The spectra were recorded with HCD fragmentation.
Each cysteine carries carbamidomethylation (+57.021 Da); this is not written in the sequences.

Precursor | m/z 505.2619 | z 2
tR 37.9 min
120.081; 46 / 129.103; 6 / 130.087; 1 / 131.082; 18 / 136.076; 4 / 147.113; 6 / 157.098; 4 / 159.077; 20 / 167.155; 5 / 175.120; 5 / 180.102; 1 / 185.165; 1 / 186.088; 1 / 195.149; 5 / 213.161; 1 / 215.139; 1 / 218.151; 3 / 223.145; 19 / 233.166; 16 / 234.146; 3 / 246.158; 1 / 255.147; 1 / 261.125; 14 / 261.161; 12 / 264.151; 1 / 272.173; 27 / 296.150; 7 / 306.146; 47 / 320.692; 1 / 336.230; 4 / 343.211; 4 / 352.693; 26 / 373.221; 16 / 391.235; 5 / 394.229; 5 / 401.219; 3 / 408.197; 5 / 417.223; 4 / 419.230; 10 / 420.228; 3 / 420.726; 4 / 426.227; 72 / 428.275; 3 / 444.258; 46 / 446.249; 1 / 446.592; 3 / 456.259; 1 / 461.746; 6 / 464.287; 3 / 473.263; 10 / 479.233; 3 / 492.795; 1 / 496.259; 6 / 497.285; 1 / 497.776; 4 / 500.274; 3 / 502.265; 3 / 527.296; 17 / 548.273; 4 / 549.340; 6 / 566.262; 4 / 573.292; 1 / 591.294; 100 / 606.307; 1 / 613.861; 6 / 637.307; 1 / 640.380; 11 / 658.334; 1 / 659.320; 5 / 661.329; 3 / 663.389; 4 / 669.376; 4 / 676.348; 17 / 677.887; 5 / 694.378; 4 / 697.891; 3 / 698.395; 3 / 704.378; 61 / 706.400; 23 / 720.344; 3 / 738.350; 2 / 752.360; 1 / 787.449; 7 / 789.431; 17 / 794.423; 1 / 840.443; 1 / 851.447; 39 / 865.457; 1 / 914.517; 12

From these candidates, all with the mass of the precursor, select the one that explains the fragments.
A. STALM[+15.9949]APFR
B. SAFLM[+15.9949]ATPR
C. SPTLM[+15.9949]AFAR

Choose B, SAFLM[+15.9949]ATPR.

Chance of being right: 99%
Annotated peaks:
591.29  y5
426.23  y7^2+
704.38  y6
306.15  b3
120.08  immonium F
444.26  y4
851.45  y7
272.17  y2
352.69  y6^2+
159.08  b2
131.08  a2
527.30  y5-CH4SO
233.17  int(FL-CO)
373.22  y3
261.16  int(FL)
640.38  y6-CH4SO
473.26  parent-CH4SO^2+
419.23  b4
787.45  y7-CH4SO
296.15  y5^2+
461.75  y8^2+
496.26  parent-H2O^2+
394.23  y7-CH4SO^2+
175.12  y1
408.20  int(FLM[+15.9949])
391.24  a4
566.26  b5
417.22  y7-H2O^2+
720.34  b7-H2O
479.23  int(AFLM[+15.9949])
502.27  b5-CH4SO
401.22  b4-H2O
738.35  b7
320.69  y6-CH4SO^2+
255.15  y2-NH3
264.15  y5-CH4SO^2+
637.31  b6